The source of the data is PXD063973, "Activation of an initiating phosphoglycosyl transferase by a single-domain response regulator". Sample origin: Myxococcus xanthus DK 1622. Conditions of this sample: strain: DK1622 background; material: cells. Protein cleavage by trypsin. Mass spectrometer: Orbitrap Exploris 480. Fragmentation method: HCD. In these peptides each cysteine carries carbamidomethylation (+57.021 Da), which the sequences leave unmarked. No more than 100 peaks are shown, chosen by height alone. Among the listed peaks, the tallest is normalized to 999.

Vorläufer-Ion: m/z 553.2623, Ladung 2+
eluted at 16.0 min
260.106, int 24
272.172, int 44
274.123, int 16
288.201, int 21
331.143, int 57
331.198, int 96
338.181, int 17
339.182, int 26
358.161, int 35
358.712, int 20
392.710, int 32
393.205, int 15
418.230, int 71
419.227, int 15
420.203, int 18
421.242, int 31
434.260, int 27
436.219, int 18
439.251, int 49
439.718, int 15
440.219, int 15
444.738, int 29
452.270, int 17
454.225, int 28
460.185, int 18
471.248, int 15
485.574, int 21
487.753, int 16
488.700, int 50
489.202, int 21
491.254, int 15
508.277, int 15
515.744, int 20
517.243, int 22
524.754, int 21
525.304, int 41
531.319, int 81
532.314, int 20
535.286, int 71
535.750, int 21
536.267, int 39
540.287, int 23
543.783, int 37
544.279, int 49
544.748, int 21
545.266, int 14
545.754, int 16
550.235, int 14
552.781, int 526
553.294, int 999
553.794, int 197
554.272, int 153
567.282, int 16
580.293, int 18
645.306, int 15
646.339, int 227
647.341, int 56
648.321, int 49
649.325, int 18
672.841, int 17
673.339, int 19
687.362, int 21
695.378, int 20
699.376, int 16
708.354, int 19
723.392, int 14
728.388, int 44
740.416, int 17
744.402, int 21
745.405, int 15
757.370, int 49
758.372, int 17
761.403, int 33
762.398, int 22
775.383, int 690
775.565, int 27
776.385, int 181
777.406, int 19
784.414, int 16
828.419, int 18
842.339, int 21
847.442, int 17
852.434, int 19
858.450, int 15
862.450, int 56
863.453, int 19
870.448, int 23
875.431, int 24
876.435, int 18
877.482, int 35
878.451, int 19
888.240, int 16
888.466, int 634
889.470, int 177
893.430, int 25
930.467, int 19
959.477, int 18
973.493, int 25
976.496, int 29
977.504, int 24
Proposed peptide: GCIEDLSSPK (99%)
Modified residues: only the fixed ones; Elemental formula: C45H76N12O18S; Theoretical neutral mass: 1104.5121 Da; Matched intensity: 41%; Backbone bonds with an ion: 7 of 9; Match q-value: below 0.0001; From protein: Dipeptidyl-peptidase (MXAN_0870, Q1DDZ2); Location: 80-89; Observed mass: 1104.510 Da; Residues whose order the peaks leave open: S8-K10
Explained peaks: 331.198 -> y3 | 418.230 -> y4 | 531.319 -> y5 | 646.339 -> y6 | 775.383 -> y7 | 888.466 -> y8 | 444.738 -> y8++ | 524.754 -> y9++ | 331.143 -> b3 | 460.185 -> b4 | 757.370 -> y7-H2O | 870.448 -> y8-H2O | 436.219 -> y8-NH3++ | 515.744 -> y9-H2O++ | 544.748 -> p-NH3++ | 274.123 -> int. CI | 358.161 -> int. IED | 471.248 -> int. IEDL | 647.341 -> y6 isotope | 758.372 -> y7-H2O isotope | 776.385 -> y7 isotope | 889.470 -> y8 isotope